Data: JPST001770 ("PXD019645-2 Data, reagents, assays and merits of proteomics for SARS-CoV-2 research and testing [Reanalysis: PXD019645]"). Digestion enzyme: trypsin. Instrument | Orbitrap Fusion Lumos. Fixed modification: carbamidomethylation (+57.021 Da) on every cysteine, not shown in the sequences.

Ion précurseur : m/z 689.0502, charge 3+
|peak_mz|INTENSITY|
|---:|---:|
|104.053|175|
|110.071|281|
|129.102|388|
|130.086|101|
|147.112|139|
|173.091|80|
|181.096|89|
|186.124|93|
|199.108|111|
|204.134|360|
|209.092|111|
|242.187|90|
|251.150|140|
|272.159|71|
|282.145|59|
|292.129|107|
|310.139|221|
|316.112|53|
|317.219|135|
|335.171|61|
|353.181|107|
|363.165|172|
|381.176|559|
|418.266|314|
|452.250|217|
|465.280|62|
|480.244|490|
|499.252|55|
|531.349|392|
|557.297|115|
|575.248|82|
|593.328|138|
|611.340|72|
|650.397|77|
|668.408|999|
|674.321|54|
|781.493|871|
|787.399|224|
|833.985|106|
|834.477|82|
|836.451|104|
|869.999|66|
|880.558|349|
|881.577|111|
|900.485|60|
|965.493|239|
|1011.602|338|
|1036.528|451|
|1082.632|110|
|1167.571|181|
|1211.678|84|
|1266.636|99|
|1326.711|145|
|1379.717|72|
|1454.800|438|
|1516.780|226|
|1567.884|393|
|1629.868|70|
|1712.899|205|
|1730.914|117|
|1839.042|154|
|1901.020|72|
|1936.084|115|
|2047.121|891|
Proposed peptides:
1. EPTAVLKDEAMVLHLTLGK | 99%
Formula: C92H157N23O28S; Error: -0.1 ppm; Explained intensity: 79%; Neutral mass: 2064.129 Da
Marked peaks: y6 = 668.41 | y7 = 781.49 | b4-H2O = 381.18 | b5-H2O = 480.24 | b10-H2O = 1036.53 | y13 = 1454.80 | y14 = 1567.88 | y5 = 531.35 | y1-H2O = 129.10 | y2 = 204.13 | y8 = 880.56 | y9 = 1011.60 | y4 = 418.27 | imm H = 110.07 | b9-H2O = 965.49 | b14-H2O = 1516.78 | b3-H2O = 310.14 | b11-H2O = 1167.57 | imm M = 104.05 | y17 = 1839.04 | y12 = 1326.71 | internal LH = 251.15 | y1 = 147.11 | b6-H2O = 593.33 | y3 = 317.22 | b16-H2O = 1730.91 | y18 = 1936.08 | a2 = 199.11 | b2-H2O = 209.09 | y10 = 1082.63 | y15(2+) = 833.99 | b8-H2O = 836.45 | y1-NH3 = 130.09 | b12-H2O = 1266.64 | y2-H2O = 186.12 | internal LK = 242.19 | y11 = 1211.68 | internal TA = 173.09 | y6-H2O = 650.40 | b13-H2O = 1379.72 | b6 = 611.34 | b18-H2O = 1901.02 | internal TAV = 272.16 | b15-H2O = 1629.87 | internal LHLT = 465.28 | internal DEA = 316.11